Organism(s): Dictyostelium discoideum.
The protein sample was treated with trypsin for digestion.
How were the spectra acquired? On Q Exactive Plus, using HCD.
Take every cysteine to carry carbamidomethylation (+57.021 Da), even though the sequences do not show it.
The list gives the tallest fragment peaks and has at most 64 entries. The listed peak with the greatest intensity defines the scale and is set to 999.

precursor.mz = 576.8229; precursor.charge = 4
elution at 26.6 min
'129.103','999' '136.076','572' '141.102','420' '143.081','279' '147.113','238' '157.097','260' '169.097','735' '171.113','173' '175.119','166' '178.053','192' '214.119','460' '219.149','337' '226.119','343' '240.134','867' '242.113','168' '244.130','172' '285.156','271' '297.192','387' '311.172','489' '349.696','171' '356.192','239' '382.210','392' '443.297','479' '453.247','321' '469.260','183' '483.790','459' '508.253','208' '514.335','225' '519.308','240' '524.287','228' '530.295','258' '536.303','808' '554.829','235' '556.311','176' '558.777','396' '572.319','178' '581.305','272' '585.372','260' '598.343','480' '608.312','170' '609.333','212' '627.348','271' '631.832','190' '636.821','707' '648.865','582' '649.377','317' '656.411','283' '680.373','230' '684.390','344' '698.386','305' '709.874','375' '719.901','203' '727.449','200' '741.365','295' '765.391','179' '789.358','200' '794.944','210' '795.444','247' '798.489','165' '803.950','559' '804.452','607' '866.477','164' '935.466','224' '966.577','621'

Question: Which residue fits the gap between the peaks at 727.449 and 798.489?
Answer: The spacing comes out at 71.040. That corresponds to alanine (A), residue mass 71.037.

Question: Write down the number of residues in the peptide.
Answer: 28 residues.

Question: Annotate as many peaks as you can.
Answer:
a2 129.103
int(AAP) 240.134
y19^3 536.303
int(AP) 169.097
y11 966.577
y19^2+i 804.452
y15^2 648.865
y19^2 803.950
int(AAAP) 311.172
y14^2 598.343
y4 443.297
int(AAA) 214.119
y11^2 483.790
int(AP-CO) 141.102
int(PAAAA) 382.210
int(PAK) 297.192
y16^2 684.390
b3-H2O 226.119
int(PAAAAA) 453.247
b9 698.386
y7 656.411
int(AA) 143.081
int(AAAA) 285.156
b8 627.348
b2 157.097
y6 585.372
b10 795.444
y12^2 519.308
y1 147.113
y13^2 554.829
b9-H2O 680.373
y5 514.335
b8-H2O 609.333
y19-H2O^2 794.944
y17^2 719.901
y8 727.449
p-H2O^4 572.319
b7 556.311
int(VA) 171.113
b3 244.130
y9 798.489
b11 866.477

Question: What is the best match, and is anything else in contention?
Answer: VGSVAAAAAPAAATSAAPAAAAAAPAKK
Assignment confidence: 0.99

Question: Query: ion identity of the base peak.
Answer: The peak at m/z 129.103 is assigned to a2, which represents the first 2 residues (VG), charge 1+, minus CO.

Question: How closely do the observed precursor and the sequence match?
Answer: Expected m/z 576.8222; deviation +1.2 ppm.

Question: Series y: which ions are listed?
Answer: y1, y4, y5, y6, y7, y8, y9, y11, y12, y13, y14, y15, y16, y17 and y19.

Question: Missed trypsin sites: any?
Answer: 1: after K27.